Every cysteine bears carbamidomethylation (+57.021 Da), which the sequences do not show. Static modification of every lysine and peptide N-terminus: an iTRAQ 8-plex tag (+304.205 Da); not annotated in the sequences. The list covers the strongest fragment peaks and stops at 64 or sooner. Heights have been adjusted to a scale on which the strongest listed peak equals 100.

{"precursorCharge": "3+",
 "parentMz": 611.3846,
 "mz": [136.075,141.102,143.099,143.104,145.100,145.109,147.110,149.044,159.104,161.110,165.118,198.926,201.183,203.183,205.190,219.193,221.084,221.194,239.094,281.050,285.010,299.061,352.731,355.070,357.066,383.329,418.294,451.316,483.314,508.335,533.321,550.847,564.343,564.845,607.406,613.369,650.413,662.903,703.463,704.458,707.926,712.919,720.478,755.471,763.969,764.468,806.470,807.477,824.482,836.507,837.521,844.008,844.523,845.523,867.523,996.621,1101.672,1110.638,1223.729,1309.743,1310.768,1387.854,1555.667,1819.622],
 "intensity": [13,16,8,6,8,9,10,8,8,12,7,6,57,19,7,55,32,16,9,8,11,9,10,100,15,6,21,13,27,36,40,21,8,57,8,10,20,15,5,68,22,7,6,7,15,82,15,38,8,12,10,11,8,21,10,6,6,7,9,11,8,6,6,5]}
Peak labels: 451.32: y1; 508.34: y2; 607.41: y3; 704.46: y4; 352.73: y4^2+; 867.52: y5; 650.41: y6^2+; 707.93: y7^2+; 418.29: b1; 533.32: b2; 483.31: b3^2+; 564.85: b4^2+; 613.37: b5^2+; 662.90: b6^2+; 136.08: immonium Y
Leading candidate: IDKYPVGK
How sure: 99%
Calculated mass: 1831.1335 Da | Precursor mass error: -0.9 ppm | Matched intensity: 32% | Backbone bonds with an ion: 7 of 7 | Order not fixed by the main ion series: none

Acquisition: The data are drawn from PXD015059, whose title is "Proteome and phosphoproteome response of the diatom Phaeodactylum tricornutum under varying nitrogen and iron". The sample under study is from Phaeodactylum tricornutum. Sample conditions: material: cells; fraction: fraction 4. Instrument for these spectra: LTQ Orbitrap Velos.